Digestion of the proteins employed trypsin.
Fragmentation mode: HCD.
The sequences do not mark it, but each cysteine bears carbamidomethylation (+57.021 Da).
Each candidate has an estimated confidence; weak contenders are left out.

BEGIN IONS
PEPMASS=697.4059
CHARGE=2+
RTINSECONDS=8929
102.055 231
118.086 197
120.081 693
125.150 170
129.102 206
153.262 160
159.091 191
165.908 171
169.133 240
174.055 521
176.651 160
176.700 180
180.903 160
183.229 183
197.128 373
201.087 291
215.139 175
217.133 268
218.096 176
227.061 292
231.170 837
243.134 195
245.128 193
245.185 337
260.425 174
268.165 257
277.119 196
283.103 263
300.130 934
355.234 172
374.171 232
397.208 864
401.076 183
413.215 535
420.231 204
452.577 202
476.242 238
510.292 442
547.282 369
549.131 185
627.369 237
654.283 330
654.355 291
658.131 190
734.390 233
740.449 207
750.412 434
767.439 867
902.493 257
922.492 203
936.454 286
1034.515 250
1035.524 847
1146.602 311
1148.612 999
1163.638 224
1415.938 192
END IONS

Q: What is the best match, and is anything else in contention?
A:
* NGQLIQLPVAEIV (confidence 0.99)

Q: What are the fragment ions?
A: 118.086 -> y_1; 231.170 -> y_2; 627.369 -> y_6; 740.449 -> y_7; 300.130 -> b_3; 413.215 -> b_4; 654.355 -> b_6; 767.439 -> b_7; 1163.638 -> b_11; 283.103 -> b_3-17; 750.412 -> b_7-17; 268.165 -> int PVA; 355.234 -> int QLI; 397.208 -> int PVAE; 510.292 -> int PVAEI; 102.055 -> imm E

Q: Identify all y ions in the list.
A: y1, y2, y6 and y7.

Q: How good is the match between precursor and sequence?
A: Using the theoretical m/z of 697.4061, one obtains an error of -0.3 ppm.